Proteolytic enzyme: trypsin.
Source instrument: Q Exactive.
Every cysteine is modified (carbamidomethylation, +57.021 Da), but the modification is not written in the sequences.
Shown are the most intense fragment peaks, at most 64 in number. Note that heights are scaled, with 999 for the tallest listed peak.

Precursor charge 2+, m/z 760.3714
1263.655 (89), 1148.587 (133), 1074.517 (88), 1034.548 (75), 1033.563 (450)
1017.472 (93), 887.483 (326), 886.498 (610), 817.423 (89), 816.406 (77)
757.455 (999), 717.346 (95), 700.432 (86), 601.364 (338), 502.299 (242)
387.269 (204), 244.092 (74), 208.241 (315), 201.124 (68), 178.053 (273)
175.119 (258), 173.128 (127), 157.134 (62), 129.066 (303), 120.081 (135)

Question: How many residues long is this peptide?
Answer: Length: 14 residues.

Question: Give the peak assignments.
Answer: 175.119 (y1), 387.269 (y3), 502.299 (y4), 601.364 (y5), 700.432 (y6), 757.455 (y7), 886.498 (y8), 1033.563 (y9), 1148.587 (y10), 129.066 (b2), 244.092 (internal EN), 120.081 (immonium F)

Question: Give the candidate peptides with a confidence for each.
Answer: GAENDFEGVVDLVR
Posterior probability: 99%

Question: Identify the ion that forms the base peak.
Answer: The ion at m/z 757.455 is y7, corresponding to the last 7 residues (GVVDLVR), charge 1+.